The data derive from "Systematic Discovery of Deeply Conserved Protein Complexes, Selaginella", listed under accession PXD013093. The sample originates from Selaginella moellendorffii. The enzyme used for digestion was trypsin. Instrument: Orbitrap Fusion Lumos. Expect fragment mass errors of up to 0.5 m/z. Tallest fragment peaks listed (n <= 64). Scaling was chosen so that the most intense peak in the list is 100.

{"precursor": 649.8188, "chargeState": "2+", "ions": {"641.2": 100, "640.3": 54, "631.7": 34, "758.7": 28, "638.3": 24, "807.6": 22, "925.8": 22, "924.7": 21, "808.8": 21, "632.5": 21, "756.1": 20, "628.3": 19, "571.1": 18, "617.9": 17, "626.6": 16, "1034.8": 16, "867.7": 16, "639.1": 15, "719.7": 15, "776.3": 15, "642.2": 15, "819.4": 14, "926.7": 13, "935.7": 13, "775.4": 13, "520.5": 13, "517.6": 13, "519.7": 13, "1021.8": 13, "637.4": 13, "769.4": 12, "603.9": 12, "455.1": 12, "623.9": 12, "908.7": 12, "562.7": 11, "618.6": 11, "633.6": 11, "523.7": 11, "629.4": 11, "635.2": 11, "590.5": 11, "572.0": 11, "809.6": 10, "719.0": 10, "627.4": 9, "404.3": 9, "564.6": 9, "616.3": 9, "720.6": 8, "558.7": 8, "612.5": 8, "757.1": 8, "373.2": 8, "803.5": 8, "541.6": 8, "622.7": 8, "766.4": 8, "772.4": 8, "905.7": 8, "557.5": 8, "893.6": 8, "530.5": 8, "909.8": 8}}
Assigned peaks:
530.5: y4+
905.7: y7+ +M(ox)LD
769.4: b6+
641.2: p-H2O++
Best match: YTEM(ox)LDEIIR
Confidence in the match: 0.90
PTMs: oxidation on M4
Precursor mass error: +0.5 ppm
Matched intensity: 13%
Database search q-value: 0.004
Neutral mass: 1297.623 Da
Stretches of unproven order: Y1-E3, M4-D6, E7-R10